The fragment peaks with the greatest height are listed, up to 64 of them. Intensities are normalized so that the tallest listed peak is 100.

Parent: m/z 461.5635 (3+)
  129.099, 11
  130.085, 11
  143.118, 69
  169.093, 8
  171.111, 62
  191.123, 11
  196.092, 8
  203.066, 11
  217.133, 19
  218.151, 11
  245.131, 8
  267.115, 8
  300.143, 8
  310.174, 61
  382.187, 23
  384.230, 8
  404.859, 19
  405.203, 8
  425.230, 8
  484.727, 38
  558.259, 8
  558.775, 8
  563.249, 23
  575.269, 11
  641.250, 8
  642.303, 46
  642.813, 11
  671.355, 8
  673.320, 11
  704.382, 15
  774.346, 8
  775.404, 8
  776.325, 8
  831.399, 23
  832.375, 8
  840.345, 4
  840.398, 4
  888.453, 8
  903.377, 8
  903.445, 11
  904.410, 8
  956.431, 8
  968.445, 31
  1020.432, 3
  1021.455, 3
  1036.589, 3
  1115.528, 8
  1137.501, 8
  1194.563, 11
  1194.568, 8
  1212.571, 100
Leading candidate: VAPFHGTFSEYK
Confidence: 99%
Mods: none
Precursor mass error: +1.5 ppm
Backbone bonds with an ion: 7 of 11
Protein: ABC transporter F family member 3 (LOC101512222, A0A1S2YCD5)
Protein positions: 696-707
Stretches of unproven order: G6-T7, F8-E10, Y11-K12
Ion assignments: 1212.571: y(10); 143.118: a(2); 171.111: b(2); 310.174: y(2); 642.303: y(11)++; 484.727: y(8)++; 968.445: y(8); 831.399: y(7); 382.187: int(PFH); 404.859: y(10)+++; 130.085: y(1)-NH3; 673.320: y(5); 1194.563: y(10)-H2O; 558.259: y(9)++; 1115.528: y(9)

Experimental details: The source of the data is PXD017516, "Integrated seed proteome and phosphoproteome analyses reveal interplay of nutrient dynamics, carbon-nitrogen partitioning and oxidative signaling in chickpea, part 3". This sample is of Cicer arietinum origin. Proteolytic enzyme: trypsin. Instrument = TripleTOF 6600.